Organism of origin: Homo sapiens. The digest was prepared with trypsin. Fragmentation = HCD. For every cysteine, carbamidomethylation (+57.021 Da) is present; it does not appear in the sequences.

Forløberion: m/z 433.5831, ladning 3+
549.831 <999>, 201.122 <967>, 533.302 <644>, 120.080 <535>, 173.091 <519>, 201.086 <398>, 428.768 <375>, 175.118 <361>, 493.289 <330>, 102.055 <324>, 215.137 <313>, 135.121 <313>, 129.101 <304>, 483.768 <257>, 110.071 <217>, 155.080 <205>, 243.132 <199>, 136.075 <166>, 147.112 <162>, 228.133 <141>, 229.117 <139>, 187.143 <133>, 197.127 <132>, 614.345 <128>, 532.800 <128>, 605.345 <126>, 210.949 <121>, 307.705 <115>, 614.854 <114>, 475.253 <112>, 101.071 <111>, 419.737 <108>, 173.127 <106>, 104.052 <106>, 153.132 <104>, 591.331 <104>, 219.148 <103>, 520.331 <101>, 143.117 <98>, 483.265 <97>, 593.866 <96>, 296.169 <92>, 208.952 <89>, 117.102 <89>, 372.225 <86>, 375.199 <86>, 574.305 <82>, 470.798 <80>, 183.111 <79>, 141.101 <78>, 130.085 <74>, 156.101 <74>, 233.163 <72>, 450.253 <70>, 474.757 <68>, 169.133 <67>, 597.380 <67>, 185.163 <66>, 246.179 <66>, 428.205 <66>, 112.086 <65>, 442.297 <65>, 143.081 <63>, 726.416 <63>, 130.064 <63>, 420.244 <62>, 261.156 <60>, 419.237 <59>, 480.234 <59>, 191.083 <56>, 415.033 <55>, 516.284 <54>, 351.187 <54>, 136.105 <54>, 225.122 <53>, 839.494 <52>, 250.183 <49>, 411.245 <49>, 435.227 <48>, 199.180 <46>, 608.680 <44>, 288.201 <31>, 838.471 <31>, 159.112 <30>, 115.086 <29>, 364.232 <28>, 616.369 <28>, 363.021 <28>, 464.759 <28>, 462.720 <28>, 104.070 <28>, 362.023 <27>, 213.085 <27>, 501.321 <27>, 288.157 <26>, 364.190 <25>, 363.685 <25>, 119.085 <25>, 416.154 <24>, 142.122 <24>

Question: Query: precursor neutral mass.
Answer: It is 1297.727 Da, since (m/z − 1.00728) × 3 gives that value.

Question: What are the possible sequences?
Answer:
- AELELELGRIR [99%]

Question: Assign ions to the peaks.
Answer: y1 (175.118), y2 (288.201), y4 (501.321), y5^2 (307.705), y6^2 (372.225), y7^2 (428.768), y8^2 (493.289), y9^2 (549.831), y10^2 (614.345), b2 (201.086), y5-17 (597.380), y6-17 (726.416), y7-17 (839.494), y10-18^2 (605.345), a2 (173.091), imm E (102.055), imm R-17 (112.086)

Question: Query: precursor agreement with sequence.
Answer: Calculation gives m/z 433.5857, hence an error of -6.1 ppm.

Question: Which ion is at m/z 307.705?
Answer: Identity of m/z 307.705: y5^2 - the last 5 residues (LGRIR), charge 2+.